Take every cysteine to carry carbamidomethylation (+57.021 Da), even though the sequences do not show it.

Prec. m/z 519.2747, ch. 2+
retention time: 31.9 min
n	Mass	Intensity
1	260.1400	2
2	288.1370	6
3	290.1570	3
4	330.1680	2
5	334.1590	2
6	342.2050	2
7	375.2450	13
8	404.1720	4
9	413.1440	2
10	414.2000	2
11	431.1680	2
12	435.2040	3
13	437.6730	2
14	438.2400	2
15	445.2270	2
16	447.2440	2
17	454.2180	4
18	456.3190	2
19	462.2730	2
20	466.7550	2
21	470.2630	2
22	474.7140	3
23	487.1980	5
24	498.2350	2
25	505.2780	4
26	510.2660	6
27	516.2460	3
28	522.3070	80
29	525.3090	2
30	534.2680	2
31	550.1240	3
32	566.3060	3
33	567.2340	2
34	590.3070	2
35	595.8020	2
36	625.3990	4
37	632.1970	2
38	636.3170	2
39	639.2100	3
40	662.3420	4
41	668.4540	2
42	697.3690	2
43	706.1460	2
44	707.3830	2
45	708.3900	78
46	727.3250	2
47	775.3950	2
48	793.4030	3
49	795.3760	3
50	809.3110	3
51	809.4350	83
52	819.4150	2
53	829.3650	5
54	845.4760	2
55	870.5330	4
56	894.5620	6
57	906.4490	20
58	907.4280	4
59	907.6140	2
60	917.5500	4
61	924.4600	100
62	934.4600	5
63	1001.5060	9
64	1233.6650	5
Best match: IDTWFLSR
Conf.: secure, 99%
Precursor error: +0.6 ppm | Backbone bonds with an ion: 4 of 7 | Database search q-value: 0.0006 | Measured neutral mass: 1036.535 Da | Residues the ladder does not order: F5-R8
Labelled peaks: y4+ 522.3070 | y5+ 708.3900 | y6+ 809.4350 | y7+ 924.4600 | b3+ 330.1680 | b4+ 516.2460 | y4-NH3+ 505.2780 | y7-H2O+ 906.4490 | y7-NH3+ 907.4280 | y7-NH3++ 454.2180 | b4-H2O+ 498.2350 | prec-H2O++ 510.2660 | int. TW-CO 260.1400 | int. TW 288.1370 | int. WF 334.1590 | int. TWF 435.2040 | int. WFL 447.2440

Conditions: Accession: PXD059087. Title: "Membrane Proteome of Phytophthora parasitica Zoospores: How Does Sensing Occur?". Source species: Phytophthora nicotianae. Sample conditions: material: zoospore flagella membrane fraction; time: zoospore stage; medium: V8 liquid medium, then 2% water agar for 7 days, zoospores released in water; extract: membrane-enriched (Mem-PER), SDS-PAGE gel band in-gel tryptic digest. Proteolysis: trypsin. Measurements were performed with timsTOF Pro as the instrument.